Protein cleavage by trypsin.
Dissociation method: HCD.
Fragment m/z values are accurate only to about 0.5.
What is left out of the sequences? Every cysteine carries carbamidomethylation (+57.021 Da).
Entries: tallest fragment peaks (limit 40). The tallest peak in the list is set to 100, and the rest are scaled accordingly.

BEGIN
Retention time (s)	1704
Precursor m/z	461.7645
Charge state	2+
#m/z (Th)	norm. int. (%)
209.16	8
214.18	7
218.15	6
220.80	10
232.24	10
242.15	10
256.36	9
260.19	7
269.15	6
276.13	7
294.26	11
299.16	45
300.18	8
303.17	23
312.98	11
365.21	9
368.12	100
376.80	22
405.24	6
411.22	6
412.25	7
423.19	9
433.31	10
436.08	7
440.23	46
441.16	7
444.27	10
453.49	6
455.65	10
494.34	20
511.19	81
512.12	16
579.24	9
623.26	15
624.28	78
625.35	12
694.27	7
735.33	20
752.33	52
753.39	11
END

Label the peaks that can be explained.
232.24 is y2, 303.17 is y3, 440.23 is y4, 220.80 is y4²⁺, 511.19 is y5, 256.36 is y5²⁺, 624.28 is y6, 312.98 is y6²⁺, 752.33 is y7, 376.80 is y7²⁺, 433.31 is y8²⁺, 299.16 is b3, 412.25 is b4, 214.18 is y2-H2O, 423.19 is y4-NH3, 735.33 is y7-NH3, 441.16 is y4 isotope, 512.12 is y5 isotope, 625.35 is y6 isotope, 753.39 is y7 isotope

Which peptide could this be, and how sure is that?
GIQLAHAGR
Est. probability: 99%

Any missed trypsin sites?
No.

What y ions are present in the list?
y2, y3, y4, y5, y6, y7 and y8.

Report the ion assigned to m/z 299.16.
Ion: b3. m/z: 299.16. Corresponds to the first 3 residues (GIQ), charge 1+.